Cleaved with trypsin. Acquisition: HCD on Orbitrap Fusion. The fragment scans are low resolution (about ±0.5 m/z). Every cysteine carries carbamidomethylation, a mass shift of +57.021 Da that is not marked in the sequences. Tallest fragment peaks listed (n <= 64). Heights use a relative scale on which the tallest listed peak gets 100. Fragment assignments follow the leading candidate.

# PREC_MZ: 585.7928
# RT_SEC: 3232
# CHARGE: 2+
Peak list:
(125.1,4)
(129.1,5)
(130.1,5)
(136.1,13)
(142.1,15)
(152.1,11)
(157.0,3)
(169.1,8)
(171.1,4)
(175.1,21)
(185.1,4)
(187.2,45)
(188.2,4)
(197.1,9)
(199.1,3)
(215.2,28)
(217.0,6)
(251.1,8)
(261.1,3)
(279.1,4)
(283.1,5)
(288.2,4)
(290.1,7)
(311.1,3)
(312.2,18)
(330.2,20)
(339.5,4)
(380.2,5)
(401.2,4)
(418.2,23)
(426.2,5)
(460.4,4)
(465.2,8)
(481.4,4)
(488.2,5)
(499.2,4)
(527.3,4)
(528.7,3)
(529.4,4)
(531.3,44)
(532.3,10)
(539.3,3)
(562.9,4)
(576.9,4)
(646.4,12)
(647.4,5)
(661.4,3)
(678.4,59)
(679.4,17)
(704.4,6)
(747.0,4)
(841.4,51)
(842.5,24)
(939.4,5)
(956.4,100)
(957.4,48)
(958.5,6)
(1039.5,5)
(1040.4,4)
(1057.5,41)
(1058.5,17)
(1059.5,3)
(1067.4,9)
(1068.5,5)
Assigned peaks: 136.1 -> imm. Y; 157.0 -> y1-H2O; 175.1 -> y1; 187.2 -> a2; 197.1 -> b2-H2O; 215.2 -> b2; 290.1 -> y2; 312.2 -> b3-H2O; 330.2 -> b3; 401.2 -> y3-NH3; 418.2 -> y3; 529.4 -> y8^2; 531.3 -> y4; 532.3 -> y4 M+1; 576.9 -> prec-H2O^2; 661.4 -> y5-NH3; 678.4 -> y5; 679.4 -> y5 M+1; 841.4 -> y6; 842.5 -> y6 M+1; 939.4 -> y7-NH3; 956.4 -> y7; 957.4 -> y7 M+1; 1039.5 -> y8-H2O; 1057.5 -> y8; 1058.5 -> y8 M+1
ID: LTDYFLQDR
Confidence in the match: 0.99
Mods: none; Theoretical neutral mass: 1169.5717 Da; Matched intensity: 75%; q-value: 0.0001; Measured neutral mass: 1169.571 Da